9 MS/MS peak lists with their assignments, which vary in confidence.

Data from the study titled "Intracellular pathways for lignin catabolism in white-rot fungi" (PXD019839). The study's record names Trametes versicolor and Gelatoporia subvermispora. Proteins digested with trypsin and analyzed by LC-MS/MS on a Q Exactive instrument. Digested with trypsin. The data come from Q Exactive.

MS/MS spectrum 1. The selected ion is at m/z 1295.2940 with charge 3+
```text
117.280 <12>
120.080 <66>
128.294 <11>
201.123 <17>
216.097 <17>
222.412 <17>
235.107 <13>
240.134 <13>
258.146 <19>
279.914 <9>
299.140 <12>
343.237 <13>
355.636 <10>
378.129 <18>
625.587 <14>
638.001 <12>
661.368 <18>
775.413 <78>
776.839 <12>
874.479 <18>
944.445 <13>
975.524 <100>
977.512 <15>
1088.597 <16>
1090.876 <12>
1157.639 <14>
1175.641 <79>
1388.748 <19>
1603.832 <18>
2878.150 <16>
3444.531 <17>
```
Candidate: ISGIFSATSQADFDEAFDDFISQNVSITVNGQSLTR selected as M+3
Reliability: 85%
Assignments: immonium F = 120.080 | b2 = 201.123 | SQ internal = 216.097 | FS internal = 235.107 | b3-H2O = 240.134 | b3 = 258.146 | DFD internal = 378.129 | y6 = 661.368 | y7 = 775.413 | y8 = 874.479 | y9 = 975.524 | y10 = 1088.597 | y11-H2O = 1157.639 | y11 = 1175.641 | y13 = 1388.748 | y15 = 1603.832

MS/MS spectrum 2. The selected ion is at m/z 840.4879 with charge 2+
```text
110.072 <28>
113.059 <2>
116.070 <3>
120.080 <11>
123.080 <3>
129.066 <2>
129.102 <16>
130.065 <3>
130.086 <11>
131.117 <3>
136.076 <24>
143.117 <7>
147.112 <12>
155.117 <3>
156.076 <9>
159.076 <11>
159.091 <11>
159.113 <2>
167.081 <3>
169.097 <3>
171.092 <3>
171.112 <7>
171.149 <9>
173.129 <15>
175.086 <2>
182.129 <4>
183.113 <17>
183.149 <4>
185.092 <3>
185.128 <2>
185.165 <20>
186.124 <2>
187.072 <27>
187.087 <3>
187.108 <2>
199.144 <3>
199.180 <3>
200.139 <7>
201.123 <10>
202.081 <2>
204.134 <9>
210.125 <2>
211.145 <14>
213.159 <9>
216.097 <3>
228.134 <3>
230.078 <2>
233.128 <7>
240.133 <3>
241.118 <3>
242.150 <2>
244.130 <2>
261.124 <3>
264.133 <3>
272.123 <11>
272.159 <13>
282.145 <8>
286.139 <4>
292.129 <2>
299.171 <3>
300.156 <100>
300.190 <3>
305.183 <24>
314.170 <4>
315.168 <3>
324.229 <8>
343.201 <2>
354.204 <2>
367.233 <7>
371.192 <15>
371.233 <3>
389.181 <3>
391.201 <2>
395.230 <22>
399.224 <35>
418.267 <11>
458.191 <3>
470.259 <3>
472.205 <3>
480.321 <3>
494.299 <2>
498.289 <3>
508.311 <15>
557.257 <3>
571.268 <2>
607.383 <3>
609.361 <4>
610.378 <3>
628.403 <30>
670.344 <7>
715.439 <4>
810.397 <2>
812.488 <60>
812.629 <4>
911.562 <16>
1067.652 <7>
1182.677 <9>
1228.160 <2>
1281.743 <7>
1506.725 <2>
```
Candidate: DAIVVN(+0.98)GVVPSPLITGK
Reliability: 99%
Assignments: y1-H2O = 129.102 | y1-NH3 = 130.086 | y1 = 147.112 | a2 = 159.076 | PS-H2O internal = 167.081 | VV-CO internal = 171.149 | PL-CO internal = 183.149 | PS internal = 185.092 | AI internal = 185.128 | IV-CO internal = 185.165 | y2-H2O = 186.124 | b2 = 187.072 | y2-NH3 = 187.108 | VV internal = 199.144 | y2 = 204.134 | PL internal = 211.145 | IV internal = 213.159 | VN(+0.98)G internal = 272.123 | a3 = 272.159 | b3-H2O = 282.145 | b3 = 300.156 | y3 = 305.183 | VVN(+0.98) internal = 314.170 | PLI internal = 324.229 | VVN(+0.98)G internal = 371.192 | a4 = 371.233 | PSPL internal = 395.230 | b4 = 399.224 | y4 = 418.267 | b5 = 498.289 | PSPLI internal = 508.311 | PSPLIT internal = 609.361 | y6 = 628.403 | b7 = 670.344 | y7 = 715.439 | y8 = 812.488 | y9 = 911.562 | y11 = 1067.652 | y12 = 1182.677 | y13 = 1281.743

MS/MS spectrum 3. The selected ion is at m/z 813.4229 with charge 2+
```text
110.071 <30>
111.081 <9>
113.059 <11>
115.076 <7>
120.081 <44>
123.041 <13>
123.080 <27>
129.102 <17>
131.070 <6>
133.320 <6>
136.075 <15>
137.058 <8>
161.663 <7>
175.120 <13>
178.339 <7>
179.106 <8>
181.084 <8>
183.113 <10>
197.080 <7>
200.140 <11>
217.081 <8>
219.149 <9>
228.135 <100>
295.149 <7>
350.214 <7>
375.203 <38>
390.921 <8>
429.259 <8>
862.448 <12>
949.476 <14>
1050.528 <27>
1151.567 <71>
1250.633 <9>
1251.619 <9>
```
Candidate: LNFVTTSTQTNVGSR selected as M+1
Reliability: 99%
Assignments: immonium F = 120.081 | y1 = 175.120 | a2 = 200.140 | b2 = 228.135 | b3 = 375.203 | y8 = 862.448 | y9 = 949.476 | y10 = 1050.528 | y11 = 1151.567 | y12 = 1250.633

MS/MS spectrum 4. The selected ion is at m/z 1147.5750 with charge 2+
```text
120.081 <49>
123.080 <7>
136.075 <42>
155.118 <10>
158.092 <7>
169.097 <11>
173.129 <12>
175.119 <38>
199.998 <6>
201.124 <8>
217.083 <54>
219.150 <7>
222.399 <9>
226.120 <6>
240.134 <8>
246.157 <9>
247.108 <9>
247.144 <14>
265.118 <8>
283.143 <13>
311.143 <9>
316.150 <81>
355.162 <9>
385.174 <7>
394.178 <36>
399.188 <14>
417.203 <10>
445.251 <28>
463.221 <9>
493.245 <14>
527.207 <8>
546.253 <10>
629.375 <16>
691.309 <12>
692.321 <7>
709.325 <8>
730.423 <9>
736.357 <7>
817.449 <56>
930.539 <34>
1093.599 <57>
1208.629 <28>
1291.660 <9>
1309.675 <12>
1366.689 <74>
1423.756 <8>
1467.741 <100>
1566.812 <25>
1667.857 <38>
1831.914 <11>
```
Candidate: TDVFYTVTGTDYISTALQAAR selected as M+1
Reliability: 99%
Assignments: immonium F = 120.081 | immonium Y = 136.075 | y1-NH3 = 158.092 | TV-CO internal = 173.129 | y1 = 175.119 | TV internal = 201.124 | b2 = 217.083 | VF-CO internal = 219.150 | y2 = 246.157 | YT-H2O internal = 247.108 | VF internal = 247.144 | YT internal = 265.118 | b3 = 316.150 | y4 = 445.251 | b4 = 463.221 | y6 = 629.375 | b6-H2O = 709.325 | y7 = 730.423 | y8 = 817.449 | y9 = 930.539 | y10 = 1093.599 | y11 = 1208.629 | y12-H2O = 1291.660 | y12 = 1309.675 | y13 = 1366.689 | y14 = 1467.741 | y15 = 1566.812 | y16 = 1667.857

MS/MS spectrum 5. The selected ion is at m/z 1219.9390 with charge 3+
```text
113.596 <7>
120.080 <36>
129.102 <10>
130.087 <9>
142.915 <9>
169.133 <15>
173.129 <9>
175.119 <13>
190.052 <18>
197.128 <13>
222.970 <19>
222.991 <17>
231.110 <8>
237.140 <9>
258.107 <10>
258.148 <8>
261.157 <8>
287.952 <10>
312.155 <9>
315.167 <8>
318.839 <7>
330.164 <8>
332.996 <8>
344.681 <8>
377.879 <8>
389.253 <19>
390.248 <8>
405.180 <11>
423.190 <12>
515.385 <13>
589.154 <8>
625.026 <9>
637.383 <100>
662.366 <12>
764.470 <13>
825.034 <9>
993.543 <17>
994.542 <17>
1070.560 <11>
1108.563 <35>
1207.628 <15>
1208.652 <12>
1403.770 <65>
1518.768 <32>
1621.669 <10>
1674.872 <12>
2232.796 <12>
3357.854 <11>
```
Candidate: SSTFIQGNEVSELDFATGVGVDPVVDNDYVLTIR selected as M+1
Reliability: 75%
Close rivals: SSTFIQGN(+0.98)EVSELDFATGVGVDPVVDNDYVLTIR [15%]
A deamidated peptide is hard to tell from a heavier isotope of the unmodified one.
Assignments for the first candidate: immonium F = 120.080 | y1 = 175.119 | b3-H2O = 258.107 | TGV internal = 258.148 | VDP internal = 312.155 | TGVG internal = 315.167 | SEL internal = 330.164 | y3 = 389.253 | b4-H2O = 405.180 | b4 = 423.190 | y6 = 764.470 | y8 = 993.543 | y8 iso1 = 994.542 | y9 = 1108.563 | y10 = 1207.628 | y12 = 1403.770 | y13 = 1518.768 | y15 = 1674.872

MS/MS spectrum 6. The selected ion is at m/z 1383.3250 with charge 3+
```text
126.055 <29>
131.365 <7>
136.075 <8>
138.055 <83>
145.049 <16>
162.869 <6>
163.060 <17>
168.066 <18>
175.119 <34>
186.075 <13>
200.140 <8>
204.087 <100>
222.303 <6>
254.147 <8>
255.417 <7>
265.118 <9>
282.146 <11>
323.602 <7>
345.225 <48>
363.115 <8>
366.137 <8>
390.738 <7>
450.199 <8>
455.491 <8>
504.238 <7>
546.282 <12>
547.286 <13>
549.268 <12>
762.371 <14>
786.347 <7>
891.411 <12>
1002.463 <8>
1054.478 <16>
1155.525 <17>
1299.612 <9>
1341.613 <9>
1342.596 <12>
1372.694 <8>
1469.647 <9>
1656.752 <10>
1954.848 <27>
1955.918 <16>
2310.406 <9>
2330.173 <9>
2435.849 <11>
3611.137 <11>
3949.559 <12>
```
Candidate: TYANVQQNVGM(+15.99)GVQLSDLASVPTTWQWTYESQSDGLR selected as M+2
Reliability: 55%
Close rivals: TYANVQQN(+0.98)VGM(+15.99)GVQLSDLASVPTTWQWTYESQSDGLR selected as M+1 [15%]; TYANVQQ(+0.98)NVGM(+15.99)GVQLSDLASVPTTWQWTYESQSDGLR selected as M+1 [5%]; TYANVQ(+0.98)QNVGM(+15.99)GVQLSDLASVPTTWQWTYESQSDGLR selected as M+1 [5%]
A deamidated peptide is hard to tell from a heavier isotope of the unmodified one.
Assignments for the first candidate: immonium Y = 136.075 | y1 = 175.119 | b2 = 265.118 | y3 = 345.225 | b4 = 450.199 | y5 = 547.286 | b5 = 549.268 | y7 = 762.371 | y8 = 891.411 | y9 = 1054.478 | y10 = 1155.525 | y11 = 1341.613 | y12 = 1469.647

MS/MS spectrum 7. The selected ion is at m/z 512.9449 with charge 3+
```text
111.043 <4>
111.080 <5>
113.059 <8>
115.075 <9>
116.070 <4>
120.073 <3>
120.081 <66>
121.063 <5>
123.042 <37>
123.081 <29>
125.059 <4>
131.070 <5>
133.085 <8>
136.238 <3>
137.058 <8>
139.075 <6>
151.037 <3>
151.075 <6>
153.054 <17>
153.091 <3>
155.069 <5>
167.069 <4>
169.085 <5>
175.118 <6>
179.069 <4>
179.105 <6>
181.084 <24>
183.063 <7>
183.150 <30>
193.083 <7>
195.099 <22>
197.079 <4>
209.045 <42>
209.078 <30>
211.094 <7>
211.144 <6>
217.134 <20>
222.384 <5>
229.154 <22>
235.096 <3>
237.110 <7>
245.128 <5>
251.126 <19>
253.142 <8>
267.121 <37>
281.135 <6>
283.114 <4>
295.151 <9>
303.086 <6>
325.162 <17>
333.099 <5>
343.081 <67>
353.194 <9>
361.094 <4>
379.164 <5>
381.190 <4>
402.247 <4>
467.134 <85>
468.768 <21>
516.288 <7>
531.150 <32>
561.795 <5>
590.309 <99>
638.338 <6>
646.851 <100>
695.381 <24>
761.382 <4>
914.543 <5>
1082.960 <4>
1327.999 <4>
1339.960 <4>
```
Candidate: FPLGADATLINGLGR + a sodium ion in place of a proton (+21.982 Da) (site open)
Reliability: 90%
Assignments: immonium F = 120.081 | y1 = 175.118 | a2 = 217.134 | b2 = 245.128 | y4 = 402.247 | y5 = 516.288 | y11++ = 561.795 | y12++ = 590.309 | y13-NH3++ = 638.338 | y13++ = 646.851 | y14++ = 695.381 | y9 = 914.543

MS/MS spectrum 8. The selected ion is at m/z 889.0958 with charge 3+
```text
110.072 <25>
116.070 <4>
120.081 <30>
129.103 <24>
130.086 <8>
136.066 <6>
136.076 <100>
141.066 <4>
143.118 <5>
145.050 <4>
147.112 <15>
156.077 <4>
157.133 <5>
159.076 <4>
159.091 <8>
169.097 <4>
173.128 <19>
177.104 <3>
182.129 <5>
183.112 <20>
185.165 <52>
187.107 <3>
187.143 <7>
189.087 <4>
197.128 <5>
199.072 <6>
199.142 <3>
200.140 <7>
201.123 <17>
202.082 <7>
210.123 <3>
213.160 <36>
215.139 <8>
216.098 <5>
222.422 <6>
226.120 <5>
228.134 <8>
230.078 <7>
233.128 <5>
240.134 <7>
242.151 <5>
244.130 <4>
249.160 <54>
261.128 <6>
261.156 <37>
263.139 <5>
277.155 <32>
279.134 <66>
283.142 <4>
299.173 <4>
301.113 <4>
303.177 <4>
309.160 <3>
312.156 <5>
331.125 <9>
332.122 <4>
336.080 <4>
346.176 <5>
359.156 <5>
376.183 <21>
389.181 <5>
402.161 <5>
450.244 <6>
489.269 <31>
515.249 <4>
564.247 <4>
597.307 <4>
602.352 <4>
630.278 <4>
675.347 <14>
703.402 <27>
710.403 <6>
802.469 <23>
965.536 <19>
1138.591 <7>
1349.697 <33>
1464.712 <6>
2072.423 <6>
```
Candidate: LYFGSATDNSELTDNAYVTILDNK selected as M+1
Reliability: 80%
Close rivals: LYFGSATDN(+0.98)SELTDNAYVTILDNK [5%]
A deamidated peptide is hard to tell from a heavier isotope of the unmodified one.
Assignments for the first candidate: immonium F = 120.081 | y1-H2O = 129.103 | y1-NH3 = 130.086 | immonium Y = 136.076 | SA-H2O internal = 141.066 | y1 = 147.112 | SA internal = 159.076 | VT-CO internal = 173.128 | VT-H2O internal = 183.112 | LT-CO internal = 187.143 | LT-H2O internal = 197.128 | VT internal = 201.123 | NS internal = 202.082 | LT internal = 215.139 | GSA internal = 216.098 | DN internal = 230.078 | y2-NH3 = 244.130 | a2 = 249.160 | y2 = 261.156 | YV internal = 263.139 | b2 = 277.155 | DNA internal = 301.113 | TDN internal = 331.125 | y3-NH3 = 359.156 | y3 = 376.183 | ATDN internal = 402.161 | y4 = 489.269 | y5 = 602.352 | y6 = 703.402 | y7 = 802.469 | y8 = 965.536

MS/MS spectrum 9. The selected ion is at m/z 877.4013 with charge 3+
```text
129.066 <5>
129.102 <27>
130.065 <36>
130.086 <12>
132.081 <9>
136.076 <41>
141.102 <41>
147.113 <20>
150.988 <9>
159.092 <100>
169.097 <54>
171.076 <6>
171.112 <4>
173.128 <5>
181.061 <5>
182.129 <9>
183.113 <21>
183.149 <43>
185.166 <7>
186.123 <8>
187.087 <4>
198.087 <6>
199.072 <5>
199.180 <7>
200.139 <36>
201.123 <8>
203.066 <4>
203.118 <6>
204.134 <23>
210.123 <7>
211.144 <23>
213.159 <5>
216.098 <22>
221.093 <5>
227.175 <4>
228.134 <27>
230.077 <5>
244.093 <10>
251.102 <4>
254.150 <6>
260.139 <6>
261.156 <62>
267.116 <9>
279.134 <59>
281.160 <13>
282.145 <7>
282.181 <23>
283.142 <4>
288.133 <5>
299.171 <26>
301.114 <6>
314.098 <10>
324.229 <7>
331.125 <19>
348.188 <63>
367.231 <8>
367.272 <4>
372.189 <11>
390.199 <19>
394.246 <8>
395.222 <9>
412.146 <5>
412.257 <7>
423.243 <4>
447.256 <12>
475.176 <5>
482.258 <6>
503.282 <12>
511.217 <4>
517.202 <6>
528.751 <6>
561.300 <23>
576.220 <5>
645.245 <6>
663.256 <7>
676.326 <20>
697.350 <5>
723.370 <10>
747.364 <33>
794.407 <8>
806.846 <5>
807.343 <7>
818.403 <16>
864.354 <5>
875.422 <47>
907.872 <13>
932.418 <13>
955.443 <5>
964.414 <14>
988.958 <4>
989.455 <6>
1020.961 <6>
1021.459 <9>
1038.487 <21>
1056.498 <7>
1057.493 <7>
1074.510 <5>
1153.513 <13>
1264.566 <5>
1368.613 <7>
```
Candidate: QVALSTDSGNTWSQDYGAADNVSGGK selected as M+2
Reliability: 99%
Assignments: GA internal = 129.066 | y1-H2O = 129.102 | y1-NH3 = 130.086 | immonium Y = 136.076 | y1 = 147.113 | immonium W = 159.092 | VA internal = 171.112 | LS-CO internal = 173.128 | LS-H2O internal = 183.113 | y2-H2O = 186.123 | NT-H2O internal = 198.087 | a2 = 200.139 | LS internal = 201.123 | DS internal = 203.066 | y2 = 204.134 | b2-H2O = 210.123 | NT internal = 216.098 | YG internal = 221.093 | b2 = 228.134 | DN internal = 230.077 | QD internal = 244.093 | TW-CO internal = 260.139 | y3 = 261.156 | b3-H2O = 281.160 | b3-NH3 = 282.145 | TW internal = 288.133 | b3 = 299.171 | ADN internal = 301.114 | SQD internal = 331.125 | y4 = 348.188 | b4-H2O = 394.246 | b4 = 412.257 | y5 = 447.256 | b5-NH3 = 482.258 | WSQD internal = 517.202 | y6 = 561.300 | y7 = 676.326 | b7-H2O = 697.350 | y8 = 747.364 | y9 = 818.403 | y10 = 875.422 | b10-H2O = 955.443 | y11-NH3 = 1021.459 | y11 = 1038.487 | b11-H2O = 1056.498 | b11-H2O iso1 = 1057.493 | b11 = 1074.510 | y12 = 1153.513 | y14 = 1368.613